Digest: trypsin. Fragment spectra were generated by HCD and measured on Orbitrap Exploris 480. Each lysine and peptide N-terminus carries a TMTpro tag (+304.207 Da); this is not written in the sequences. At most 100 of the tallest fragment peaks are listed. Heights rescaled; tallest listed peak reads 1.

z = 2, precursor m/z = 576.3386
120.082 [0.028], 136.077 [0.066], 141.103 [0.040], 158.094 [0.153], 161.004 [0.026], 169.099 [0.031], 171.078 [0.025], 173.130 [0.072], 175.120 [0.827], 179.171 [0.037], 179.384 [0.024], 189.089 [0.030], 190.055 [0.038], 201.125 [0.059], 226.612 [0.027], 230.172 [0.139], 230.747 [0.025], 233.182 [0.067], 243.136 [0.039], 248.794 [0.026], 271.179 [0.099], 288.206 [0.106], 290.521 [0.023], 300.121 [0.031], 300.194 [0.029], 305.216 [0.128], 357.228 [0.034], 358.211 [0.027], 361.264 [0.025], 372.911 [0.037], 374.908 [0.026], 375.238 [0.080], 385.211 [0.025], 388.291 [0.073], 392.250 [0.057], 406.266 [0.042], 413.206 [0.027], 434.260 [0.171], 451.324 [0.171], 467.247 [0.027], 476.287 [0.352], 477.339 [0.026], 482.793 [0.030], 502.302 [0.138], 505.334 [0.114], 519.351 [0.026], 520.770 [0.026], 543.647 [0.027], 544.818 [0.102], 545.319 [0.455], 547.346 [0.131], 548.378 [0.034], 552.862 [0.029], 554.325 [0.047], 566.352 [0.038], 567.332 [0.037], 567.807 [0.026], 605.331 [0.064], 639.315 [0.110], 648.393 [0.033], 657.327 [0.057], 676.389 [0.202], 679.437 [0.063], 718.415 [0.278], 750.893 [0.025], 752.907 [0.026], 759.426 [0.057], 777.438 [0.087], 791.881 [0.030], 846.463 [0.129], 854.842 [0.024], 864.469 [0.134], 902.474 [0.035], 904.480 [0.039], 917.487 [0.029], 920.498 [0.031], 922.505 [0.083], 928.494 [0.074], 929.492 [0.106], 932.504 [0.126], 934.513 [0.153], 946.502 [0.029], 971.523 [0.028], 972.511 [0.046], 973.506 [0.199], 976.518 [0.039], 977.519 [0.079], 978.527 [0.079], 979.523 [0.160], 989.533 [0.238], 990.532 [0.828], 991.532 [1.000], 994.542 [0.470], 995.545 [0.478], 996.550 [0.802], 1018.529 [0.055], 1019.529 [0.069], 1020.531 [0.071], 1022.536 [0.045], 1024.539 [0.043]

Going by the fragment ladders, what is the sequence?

A precursor at m/z 576.3386 with charge 2+ means a neutral mass of 1150.663 Da.

y series read C-terminus first; origin at water plus a proton (19.018):
y1 175.120: +156.102 = R
y2 288.206: +113.086 = L/I
y3 375.238: +87.032 = S
y4 476.287: +101.049 = T
y5 605.331: +129.044 = E
y6 718.415: +113.084 = L/I
Gap from the last y ion to MH+: 433.25 = E with the terminal +304.21

b series, read from the N-terminus, beginning at a proton (1.007):
b1 434.260: +433.253 = E with the terminal +304.21
b2 547.346: +113.086 = L/I
b3 676.389: +129.043 = E
b4 777.438: +101.049 = T
b5 864.469: +87.031 = S
Taking water and the last b ion from MH+ leaves 269.19 = a gap that fits L/I + R (order open)

The peptide ELETSLR is the match, with a theoretical mass of 1150.652 Da. These steps cannot tell L from I.

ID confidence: 0.99
Interpreted peaks:
mz,ion
175.120,y1
288.206,y2
375.238,y3
476.287,y4
605.331,y5
718.415,y6
434.260,b1
547.346,b2
676.389,b3
777.438,b4
864.469,b5
158.094,y1-NH3
271.179,y2-NH3
357.228,y3-H2O
358.211,y3-NH3
759.426,b4-H2O
846.463,b5-H2O
406.266,a1
519.351,a2
648.393,a3
567.332,p-H2O++
305.216,whole tag